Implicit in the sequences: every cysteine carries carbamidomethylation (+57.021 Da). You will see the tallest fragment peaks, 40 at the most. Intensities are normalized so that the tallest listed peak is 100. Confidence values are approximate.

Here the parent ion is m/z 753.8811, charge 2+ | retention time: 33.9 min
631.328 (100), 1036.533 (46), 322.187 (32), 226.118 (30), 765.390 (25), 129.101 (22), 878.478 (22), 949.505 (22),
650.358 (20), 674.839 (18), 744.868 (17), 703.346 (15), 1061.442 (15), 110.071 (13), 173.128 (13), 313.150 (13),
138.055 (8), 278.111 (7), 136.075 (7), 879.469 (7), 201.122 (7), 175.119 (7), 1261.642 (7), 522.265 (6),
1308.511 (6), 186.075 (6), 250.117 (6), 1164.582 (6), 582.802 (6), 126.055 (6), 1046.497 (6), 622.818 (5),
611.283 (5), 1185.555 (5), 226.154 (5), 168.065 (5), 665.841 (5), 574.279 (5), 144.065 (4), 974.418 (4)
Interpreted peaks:
y1	175.12
internal PQ	226.12
internal SPQ	313.15
y2	322.19
y4	522.27
y10-NH3^2+	574.28
y10^2+	582.80
b7-H2O	611.28
y11-NH3^2+	622.82
y11^2+	631.33
y5	650.36
y12-H2O^2+	665.84
y12^2+	674.84
y13^2+	703.35
p-H2O^2+	744.87
y6	765.39
y7	878.48
y8	949.51
y9	1036.53
y10	1164.58
b12	1185.56
y11	1261.64
First choice: TGSPQSAIDKAEFR
Confidence in the match: 99%
Mods: none
Formula: C64H103N19O23
Calculated mass: 1505.7474 Da
Error: +0.2 ppm
Intensity explained: 74%
Protein's organism: Nasonia vitripennis
Neutral mass: 1505.748 Da
Residues whose order the peaks leave open: A11-E12

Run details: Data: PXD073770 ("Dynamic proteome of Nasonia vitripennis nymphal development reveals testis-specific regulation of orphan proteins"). Sample from Nasonia vitripennis. The proteins were cleaved with trypsin. What were the spectra measured on? Q Exactive HF.